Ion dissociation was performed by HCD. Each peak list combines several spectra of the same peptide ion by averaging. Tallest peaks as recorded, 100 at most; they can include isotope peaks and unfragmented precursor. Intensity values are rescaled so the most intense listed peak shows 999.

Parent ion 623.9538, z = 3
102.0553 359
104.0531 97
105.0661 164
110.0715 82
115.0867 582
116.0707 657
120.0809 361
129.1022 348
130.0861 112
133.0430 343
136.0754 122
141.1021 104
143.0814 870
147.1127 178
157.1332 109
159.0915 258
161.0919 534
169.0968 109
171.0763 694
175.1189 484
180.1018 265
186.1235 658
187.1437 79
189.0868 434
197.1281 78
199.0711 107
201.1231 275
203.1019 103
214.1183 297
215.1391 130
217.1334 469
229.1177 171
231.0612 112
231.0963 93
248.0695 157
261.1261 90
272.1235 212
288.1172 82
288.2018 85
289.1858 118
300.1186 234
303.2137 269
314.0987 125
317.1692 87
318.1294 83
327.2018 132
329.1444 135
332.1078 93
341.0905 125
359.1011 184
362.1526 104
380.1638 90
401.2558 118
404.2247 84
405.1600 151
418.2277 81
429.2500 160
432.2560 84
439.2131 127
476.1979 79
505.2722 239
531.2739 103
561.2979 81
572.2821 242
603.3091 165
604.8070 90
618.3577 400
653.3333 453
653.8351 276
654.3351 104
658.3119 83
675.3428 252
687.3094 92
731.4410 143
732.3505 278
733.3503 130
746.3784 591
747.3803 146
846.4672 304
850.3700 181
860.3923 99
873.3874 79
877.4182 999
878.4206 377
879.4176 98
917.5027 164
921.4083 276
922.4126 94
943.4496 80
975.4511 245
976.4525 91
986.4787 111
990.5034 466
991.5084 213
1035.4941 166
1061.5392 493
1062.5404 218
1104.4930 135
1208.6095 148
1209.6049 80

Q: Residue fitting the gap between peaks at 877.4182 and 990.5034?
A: Gap of 113.0852 observed, consistent with residue mass 113.0841 for leucine or isoleucine (L/I).

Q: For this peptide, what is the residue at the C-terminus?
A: Arginine, symbol R.

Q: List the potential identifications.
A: STESC(+57.02)PFAIMANEEKR [99%]

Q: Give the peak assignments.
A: Imm-E 102.06, Imm-M 104.05, Imm-F 120.08, Imm-C(cam) 133.04, a2 161.09, b2-H2O 171.08, y1 175.12, b2 189.09, b3-H2O 300.12, y2 303.21, b3 318.13, b4 405.16, internal-PFAI 429.25, y3 432.26, y7++ 439.21, internal-C(+57.02)PFA 476.20, y9++ 531.27, y4 561.30, y10++ 604.81, y11++ 653.33, y11++ isotope 653.84, y11++ 2nd isotope 654.34, y5-NH3 658.31, y5 675.34, y6 746.38, y6 isotope 747.38, y7-NH3 860.39, y7 877.42, y7 isotope 878.42, y7 2nd isotope 879.42, y8 990.50, y8 isotope 991.51, y9 1061.54, y9 isotope 1062.54, y10 1208.61, y10 isotope 1209.60

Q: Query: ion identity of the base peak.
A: The annotation at m/z 877.4182 is y7, which stands for the last 7 residues (MANEEKR), charge 1+.

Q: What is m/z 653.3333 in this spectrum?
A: m/z 653.3333 is labelled y11++, which refers to the last 11 residues (PFAIMANEEKR), charge 2+.

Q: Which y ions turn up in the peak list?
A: y1, y2, y3, y4, y5, y6, y7, y8, y9, y10 and y11.